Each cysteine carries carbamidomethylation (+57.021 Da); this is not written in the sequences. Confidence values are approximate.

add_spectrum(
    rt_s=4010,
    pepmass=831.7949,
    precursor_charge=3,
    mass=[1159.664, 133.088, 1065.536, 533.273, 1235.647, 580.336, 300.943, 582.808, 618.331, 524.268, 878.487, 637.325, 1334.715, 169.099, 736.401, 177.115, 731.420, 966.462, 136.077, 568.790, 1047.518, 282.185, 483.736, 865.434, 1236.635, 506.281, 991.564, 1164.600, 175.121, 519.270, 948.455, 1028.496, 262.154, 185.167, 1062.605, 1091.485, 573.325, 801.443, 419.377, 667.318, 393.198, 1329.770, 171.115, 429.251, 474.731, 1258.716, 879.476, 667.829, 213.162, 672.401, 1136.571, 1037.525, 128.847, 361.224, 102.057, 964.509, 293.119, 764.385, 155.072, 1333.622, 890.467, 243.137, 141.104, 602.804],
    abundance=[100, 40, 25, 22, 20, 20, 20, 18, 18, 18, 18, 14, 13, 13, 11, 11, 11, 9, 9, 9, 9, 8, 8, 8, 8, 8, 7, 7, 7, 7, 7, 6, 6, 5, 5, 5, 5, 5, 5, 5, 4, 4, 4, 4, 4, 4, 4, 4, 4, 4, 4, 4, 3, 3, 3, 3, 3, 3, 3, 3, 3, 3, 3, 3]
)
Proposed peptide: VPSHTEIDSVVAVPALFLQEVSR
Confidence in the match: very high, 99%
Lower-ranked matches: none
Chemical formula: C112H181N29O35 | Calculated monoisotopic mass: 2492.3275 Da | Precursor mass error: +14.2 ppm | Cleavage: one end was not made by the enzyme
Explained peaks: 102.06 = imm(E), 141.10 = internal PA-CO, 169.10 = internal PA, 171.12 = internal VA, 175.12 = y1, 243.14 = internal EI, 262.15 = y2, 282.19 = internal PAL, 361.22 = y3, 474.73 = b9-H2O(2+), 483.74 = b9(2+), 524.27 = b10-H2O(2+), 533.27 = b10(2+), 580.34 = y10(2+), 582.81 = b11(2+), 618.33 = y5, 731.42 = y6, 878.49 = y7, 948.46 = b9-H2O, 966.46 = b9, 991.56 = y8, 1047.52 = b10-H2O, 1062.61 = y9, 1065.54 = b10, 1159.66 = y10, 1164.60 = b11, 1235.65 = b12, 1258.72 = y11, 1329.77 = y12, 1334.72 = b13

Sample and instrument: Experimental condition: material: bacterial cells; medium: meat simulation medium; time: exponential growth phase. The protease used was trypsin. The measurements used Q Exactive HF-X as the mass spectrometer and HCD for fragmentation.